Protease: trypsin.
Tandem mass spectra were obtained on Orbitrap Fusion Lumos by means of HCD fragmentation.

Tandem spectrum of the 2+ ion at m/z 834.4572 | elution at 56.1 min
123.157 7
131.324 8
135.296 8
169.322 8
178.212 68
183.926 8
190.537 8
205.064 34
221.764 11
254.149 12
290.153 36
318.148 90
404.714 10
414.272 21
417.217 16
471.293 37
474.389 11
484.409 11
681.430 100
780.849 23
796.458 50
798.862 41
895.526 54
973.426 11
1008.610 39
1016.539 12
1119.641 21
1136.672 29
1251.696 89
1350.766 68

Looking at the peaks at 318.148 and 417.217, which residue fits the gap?
The residue matching the gap of 99.069 is valine (V), residue mass 99.068.

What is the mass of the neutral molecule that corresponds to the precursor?
Computed: 1666.900 Da. Method: (m/z − 1.00728) × 2.

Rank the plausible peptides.
1. M(+15.99)GLVDQLVDPLGPGIK [99%]

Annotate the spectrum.
414.272: y4 | 471.293: y5 | 681.430: y7 | 796.458: y8 | 895.526: y9 | 1008.610: y10 | 1136.672: y11 | 1251.696: y12 | 1350.766: y13 | 205.064: b2 | 318.148: b3 | 417.217: b4 | 1119.641: y11-NH3 | 254.149: b3-CH4SO | 290.153: a3

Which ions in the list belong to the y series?
y4, y5, y7, y8, y9, y10, y11, y12 and y13.